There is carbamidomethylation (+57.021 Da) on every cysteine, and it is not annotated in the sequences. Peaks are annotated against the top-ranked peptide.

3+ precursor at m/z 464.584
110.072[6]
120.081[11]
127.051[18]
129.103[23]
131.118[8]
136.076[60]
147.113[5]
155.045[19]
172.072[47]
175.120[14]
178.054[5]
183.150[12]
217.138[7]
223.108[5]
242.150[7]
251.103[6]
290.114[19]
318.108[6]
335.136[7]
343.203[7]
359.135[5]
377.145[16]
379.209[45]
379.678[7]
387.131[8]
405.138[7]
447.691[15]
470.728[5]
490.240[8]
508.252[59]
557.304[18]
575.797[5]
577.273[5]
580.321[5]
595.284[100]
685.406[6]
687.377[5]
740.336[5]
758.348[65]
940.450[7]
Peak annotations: [(136.076, "immonium Y"), (175.120, "y1+"), (242.150, "b2+"), (940.450, "y8+"), (470.728, "y8++"), (580.321, "y4+"), (575.797, "y10++")]
Match: LQPIASSDYKNR, high, 90%
Mods: none
Theoretical neutral mass: 1390.7205 Da
Share of listed intensity explained: 15%
Bond coverage: 4 of 11
Order not shown by the fragments: L1-Q2, P3-I4, A5-D8, Y9-N11

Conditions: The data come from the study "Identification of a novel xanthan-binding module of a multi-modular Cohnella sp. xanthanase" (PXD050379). The sample under study is from Cohnella sp. A xanthan-degrading Cohnella sp. isolate from spoiled food thickener was grown on LB, glucose mineral medium or xanthan mineral medium. Culture supernatant secretomes (three biological replicates per medium) were compared by label-free proteomics to find xanthan-induced enzymes, leading to the xanthanase CspXan9 and its novel CBM66 xanthan-binding module. The peptides come from proteins digested with trypsin. Note that the data were acquired on Q Exactive HF with HCD fragmentation.